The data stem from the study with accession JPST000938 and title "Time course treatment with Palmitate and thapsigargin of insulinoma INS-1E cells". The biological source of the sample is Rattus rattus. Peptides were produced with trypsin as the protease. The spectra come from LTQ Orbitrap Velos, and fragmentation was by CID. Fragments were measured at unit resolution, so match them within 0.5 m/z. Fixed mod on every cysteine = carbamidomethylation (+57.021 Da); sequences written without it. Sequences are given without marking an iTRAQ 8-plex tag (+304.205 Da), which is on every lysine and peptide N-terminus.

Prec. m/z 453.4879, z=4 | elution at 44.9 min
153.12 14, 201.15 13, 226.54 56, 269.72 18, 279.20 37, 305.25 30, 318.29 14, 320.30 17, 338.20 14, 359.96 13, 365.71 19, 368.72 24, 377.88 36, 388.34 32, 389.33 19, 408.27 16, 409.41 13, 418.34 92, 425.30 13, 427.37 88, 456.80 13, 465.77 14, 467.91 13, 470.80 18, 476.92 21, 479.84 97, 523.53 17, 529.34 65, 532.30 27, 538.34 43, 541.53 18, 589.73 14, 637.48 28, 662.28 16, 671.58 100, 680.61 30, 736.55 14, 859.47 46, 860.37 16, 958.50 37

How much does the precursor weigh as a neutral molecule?
A neutral mass of 1809.922 Da follows from (m/z − 1.00728) × 4.

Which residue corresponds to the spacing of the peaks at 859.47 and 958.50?
Gap 99.03: valine (V), residue mass 99.07.

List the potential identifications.
* M(+15.99)YDEVVDTSK, probability 0.99

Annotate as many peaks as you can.
226.54 = y1(2+) or b1(2+), 269.72 = y2(2+), 320.30 = y3(2+), 377.88 = y4(2+), 427.37 = y5(2+), 467.91 = y6-18(2+), 470.80 = b5-18(2+), 476.92 = y6(2+), 479.84 = b5(2+), 529.34 = b6(2+), 532.30 = y7-18(2+), 538.34 = y2, 541.53 = y7(2+), 637.48 = b8(2+), 680.61 = y9(2+), 859.47 = b4, 860.37 = b4 iso1, 958.50 = b5